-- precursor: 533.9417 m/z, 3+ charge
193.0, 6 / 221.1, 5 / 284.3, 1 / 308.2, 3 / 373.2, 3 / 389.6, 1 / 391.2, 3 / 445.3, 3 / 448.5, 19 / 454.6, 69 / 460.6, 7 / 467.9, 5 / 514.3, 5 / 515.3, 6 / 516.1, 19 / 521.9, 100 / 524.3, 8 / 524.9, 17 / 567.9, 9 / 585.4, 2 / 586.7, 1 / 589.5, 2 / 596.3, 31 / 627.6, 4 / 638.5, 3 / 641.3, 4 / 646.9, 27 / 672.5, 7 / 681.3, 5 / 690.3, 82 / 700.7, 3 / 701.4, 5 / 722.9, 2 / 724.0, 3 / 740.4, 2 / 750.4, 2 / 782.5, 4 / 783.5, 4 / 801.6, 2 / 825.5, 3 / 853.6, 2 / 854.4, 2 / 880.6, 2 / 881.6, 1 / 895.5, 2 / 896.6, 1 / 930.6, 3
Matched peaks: {"514.3": "y4", "627.6": "y5", "740.4": "y6", "567.9": "y10^2", "596.3": "y11^2", "646.9": "y12^2", "690.3": "y13^2", "221.1": "b2", "308.2": "b3", "391.2": "b4-H2O", "193.0": "a2"}
Best match: GYSTGGSLHIITNNR[+10.0083], probability 99%
Chemical formula: C61[13C]6H108N18[15N]4O23
Calculated mass: 1598.8040 Da
Protein's organism: Staphylococcus aureus
Precursor neutral mass: 1598.803 Da

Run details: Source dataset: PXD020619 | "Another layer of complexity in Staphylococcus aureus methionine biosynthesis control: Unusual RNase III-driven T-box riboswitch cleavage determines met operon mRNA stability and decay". In terms of species, the sample is from Staphylococcus aureus subsp. aureus str. Newman. Experimental condition: strain: Newman; material: cells; medium: chemically defined medium without methionine; treatment: methionine addition after methionine deprivation; dose: 10 mM methionine. The protease here was trypsin. Expect fragment mass errors of up to 0.5 m/z.